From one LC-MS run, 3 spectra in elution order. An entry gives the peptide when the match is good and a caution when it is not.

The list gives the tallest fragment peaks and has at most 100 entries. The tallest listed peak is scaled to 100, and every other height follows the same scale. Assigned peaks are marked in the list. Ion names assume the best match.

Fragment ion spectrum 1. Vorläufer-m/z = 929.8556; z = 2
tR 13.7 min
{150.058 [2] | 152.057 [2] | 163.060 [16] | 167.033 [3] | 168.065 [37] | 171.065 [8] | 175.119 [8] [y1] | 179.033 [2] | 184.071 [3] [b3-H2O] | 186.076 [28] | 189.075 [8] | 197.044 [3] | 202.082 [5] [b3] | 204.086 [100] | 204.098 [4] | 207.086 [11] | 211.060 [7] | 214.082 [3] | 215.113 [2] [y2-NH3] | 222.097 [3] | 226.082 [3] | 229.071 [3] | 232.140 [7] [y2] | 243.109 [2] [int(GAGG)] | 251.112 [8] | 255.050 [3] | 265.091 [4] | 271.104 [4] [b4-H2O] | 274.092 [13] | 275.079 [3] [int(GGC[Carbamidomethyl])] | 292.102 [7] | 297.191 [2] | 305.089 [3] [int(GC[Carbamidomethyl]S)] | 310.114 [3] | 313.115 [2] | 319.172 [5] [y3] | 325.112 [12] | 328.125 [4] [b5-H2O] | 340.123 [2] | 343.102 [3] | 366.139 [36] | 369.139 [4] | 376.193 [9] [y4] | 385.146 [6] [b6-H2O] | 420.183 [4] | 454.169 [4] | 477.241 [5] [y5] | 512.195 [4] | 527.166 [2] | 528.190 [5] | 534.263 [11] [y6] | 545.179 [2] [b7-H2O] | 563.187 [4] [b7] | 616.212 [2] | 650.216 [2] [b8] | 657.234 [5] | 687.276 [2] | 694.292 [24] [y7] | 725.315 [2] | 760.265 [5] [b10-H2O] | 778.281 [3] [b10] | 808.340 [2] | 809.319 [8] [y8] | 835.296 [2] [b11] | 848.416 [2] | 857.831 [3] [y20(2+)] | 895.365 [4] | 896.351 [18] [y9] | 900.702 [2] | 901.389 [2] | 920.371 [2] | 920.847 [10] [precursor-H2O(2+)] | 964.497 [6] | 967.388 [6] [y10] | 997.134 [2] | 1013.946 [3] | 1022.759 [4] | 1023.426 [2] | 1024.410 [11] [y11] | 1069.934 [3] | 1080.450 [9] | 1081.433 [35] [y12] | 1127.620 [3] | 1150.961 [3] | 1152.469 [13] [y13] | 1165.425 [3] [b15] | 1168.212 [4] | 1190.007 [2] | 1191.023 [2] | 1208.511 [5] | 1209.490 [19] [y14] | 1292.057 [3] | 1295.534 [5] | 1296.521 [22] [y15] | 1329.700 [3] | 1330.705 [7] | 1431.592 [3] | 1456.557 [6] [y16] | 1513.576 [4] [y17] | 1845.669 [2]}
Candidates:
1) SGGSGGC[Carbamidomethyl]SGAGGASN[Deamidated]C[Carbamidomethyl]GTGSGR	99%
Mods: carbamidomethylation on C7, deamidation on N15 and carbamidomethylation on C16
Molecular formula: C65H107N27O33S2
Monoisotopic mass: 1857.6966 Da
Share of listed intensity explained: 38%
Cleavages seen: 19 of 21
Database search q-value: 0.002
Order not fixed by the main ion series: S1-G2, S4-G5

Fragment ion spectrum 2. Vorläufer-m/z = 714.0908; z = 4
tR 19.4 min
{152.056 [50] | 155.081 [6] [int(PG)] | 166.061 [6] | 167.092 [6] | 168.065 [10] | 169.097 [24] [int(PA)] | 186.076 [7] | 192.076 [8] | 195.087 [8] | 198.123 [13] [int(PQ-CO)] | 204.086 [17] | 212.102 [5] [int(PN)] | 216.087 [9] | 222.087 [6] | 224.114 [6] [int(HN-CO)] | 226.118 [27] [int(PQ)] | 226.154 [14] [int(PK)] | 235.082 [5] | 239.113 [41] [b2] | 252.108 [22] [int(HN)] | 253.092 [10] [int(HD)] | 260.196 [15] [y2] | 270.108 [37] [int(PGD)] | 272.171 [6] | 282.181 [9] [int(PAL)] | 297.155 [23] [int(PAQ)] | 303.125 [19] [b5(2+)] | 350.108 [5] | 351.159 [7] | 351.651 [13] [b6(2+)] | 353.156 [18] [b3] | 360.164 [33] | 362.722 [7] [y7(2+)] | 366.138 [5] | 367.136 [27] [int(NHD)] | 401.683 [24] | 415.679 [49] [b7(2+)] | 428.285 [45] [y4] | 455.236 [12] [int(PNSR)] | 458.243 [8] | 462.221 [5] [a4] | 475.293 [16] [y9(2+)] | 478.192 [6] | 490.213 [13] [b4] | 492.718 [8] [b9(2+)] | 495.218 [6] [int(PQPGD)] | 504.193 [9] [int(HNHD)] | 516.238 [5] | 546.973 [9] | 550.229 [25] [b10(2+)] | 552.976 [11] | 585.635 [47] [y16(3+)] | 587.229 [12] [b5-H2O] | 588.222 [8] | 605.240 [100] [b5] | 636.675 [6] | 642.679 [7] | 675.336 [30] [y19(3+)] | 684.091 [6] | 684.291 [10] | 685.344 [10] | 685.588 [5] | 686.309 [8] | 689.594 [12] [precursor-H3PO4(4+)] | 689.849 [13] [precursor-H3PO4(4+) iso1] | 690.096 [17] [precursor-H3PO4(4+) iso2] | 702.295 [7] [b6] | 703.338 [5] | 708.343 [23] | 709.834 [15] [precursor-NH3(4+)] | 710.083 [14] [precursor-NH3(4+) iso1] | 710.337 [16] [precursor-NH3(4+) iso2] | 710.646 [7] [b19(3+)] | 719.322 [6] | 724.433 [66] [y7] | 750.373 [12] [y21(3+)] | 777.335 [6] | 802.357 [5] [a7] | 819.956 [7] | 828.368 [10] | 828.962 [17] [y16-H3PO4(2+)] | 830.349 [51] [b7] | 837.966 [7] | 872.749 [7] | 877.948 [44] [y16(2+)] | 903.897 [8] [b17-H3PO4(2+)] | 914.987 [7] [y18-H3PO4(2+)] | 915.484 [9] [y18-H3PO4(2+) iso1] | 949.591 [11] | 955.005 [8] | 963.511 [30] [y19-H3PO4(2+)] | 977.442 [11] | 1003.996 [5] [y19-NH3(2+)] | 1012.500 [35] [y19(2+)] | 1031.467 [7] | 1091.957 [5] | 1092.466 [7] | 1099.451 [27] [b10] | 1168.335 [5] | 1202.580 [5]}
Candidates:
1) THNHDPQPGDPNSRPSS[Phospho]PKPAQPALK	65%
2) THNHDPQPGDPNS[Phospho]RPSSPKPAQPALK	15%
3) THNHDPQPGDPNSRPS[Phospho]SPKPAQPALK	15%

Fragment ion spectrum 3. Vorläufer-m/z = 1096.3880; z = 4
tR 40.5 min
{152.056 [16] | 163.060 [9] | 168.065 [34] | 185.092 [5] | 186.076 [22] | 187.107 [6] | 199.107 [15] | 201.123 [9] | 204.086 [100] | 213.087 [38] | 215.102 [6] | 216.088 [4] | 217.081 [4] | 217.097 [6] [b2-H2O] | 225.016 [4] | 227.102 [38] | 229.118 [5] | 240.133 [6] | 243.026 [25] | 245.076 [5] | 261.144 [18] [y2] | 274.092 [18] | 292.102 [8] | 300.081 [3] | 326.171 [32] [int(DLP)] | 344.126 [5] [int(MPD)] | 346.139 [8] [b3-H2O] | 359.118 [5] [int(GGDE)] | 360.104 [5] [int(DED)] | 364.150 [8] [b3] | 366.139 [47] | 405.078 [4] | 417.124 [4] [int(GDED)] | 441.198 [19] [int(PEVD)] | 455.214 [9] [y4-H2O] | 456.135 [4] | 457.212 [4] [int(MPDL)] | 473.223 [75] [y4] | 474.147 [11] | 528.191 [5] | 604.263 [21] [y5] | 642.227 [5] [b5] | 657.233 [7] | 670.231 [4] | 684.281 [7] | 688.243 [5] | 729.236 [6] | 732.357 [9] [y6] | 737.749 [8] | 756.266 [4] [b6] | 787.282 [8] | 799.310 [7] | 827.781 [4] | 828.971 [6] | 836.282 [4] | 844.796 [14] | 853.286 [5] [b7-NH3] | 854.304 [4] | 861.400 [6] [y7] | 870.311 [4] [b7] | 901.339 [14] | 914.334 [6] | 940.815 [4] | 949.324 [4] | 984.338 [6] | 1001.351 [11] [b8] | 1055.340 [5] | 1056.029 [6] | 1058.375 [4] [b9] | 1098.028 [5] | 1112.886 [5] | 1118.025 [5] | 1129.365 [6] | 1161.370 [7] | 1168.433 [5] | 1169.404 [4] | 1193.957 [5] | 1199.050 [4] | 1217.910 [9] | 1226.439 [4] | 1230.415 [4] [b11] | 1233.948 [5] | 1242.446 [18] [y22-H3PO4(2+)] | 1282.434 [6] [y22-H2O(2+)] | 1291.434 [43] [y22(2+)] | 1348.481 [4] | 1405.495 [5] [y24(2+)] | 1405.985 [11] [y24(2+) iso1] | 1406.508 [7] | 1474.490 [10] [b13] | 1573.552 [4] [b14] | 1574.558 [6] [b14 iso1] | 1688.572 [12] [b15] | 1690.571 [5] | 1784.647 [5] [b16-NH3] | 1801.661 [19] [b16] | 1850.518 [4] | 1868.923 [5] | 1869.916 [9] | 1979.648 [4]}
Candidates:
1) FSEMM[Oxidation]NNMGGDEDVDLPEVDGADDDS[Phospho]QDS[Phospho]DDEKMPDLE	55%
2) FSEM[Oxidation]MNNMGGDEDVDLPEVDGADDDS[Phospho]QDS[Phospho]DDEKMPDLE	30%

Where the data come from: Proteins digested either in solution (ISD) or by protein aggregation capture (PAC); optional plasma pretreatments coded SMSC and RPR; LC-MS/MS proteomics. Protein digestion was performed with trypsin. How were the ions fragmented? By HCD.